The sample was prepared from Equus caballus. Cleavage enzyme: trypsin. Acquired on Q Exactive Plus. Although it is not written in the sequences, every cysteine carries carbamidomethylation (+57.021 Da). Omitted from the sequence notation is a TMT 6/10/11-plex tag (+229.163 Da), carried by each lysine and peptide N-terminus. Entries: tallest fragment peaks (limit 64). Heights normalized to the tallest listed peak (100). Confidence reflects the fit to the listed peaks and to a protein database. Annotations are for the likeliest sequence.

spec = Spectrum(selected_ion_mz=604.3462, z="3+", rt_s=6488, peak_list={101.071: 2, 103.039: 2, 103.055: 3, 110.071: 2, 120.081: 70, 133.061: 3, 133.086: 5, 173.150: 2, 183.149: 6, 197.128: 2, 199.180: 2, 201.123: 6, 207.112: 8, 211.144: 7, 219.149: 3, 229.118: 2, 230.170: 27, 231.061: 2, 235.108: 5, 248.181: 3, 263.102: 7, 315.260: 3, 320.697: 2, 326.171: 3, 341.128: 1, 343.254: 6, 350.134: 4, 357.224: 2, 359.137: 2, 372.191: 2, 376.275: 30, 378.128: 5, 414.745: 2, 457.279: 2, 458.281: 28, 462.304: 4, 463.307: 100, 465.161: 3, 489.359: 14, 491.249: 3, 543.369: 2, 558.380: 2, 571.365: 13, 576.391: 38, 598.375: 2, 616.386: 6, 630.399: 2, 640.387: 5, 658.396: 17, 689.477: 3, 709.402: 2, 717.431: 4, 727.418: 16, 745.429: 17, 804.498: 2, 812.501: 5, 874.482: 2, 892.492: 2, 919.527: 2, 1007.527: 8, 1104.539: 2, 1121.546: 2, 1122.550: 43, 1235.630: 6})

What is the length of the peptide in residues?
The peptide is 12 residues long.

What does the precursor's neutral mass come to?
1810.017 Da, from (m/z − 1.00728) × 3.

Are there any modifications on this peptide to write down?
None to report.

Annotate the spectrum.
y1 +K 376.275
y2 +S 463.307
y3 +I 576.391
y4 +L 689.477
y5 +D 804.498
y6 +D 919.527
b1 +L 343.254
b2 +D 458.281
b3 +I 571.365
b4 +S 658.396
b5 +S 745.429
b6 +F 892.492
b7 +D 1007.527
b8 +D 1122.550
b9 +L 1235.630
y3-H2O 558.380
b4-H2O 640.387
b5-H2O 727.418
b6-H2O 874.482
b8-H2O 1104.539
a1 315.260
a3 543.369
a4 630.399
a5 717.431
int(IS) 201.123
int(SF-CO) 207.112
int(DI) 229.118
int(DD) 231.061
int(SF) 235.108
int(FD) 263.102
int(SFD) 350.134
int(FDD) 378.128
int(SFDD) 465.161
imm F 120.081
tag ion 230.170

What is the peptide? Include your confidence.
LDISSFDDLISK (almost certain)

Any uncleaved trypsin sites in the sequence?
Missed sites: 0.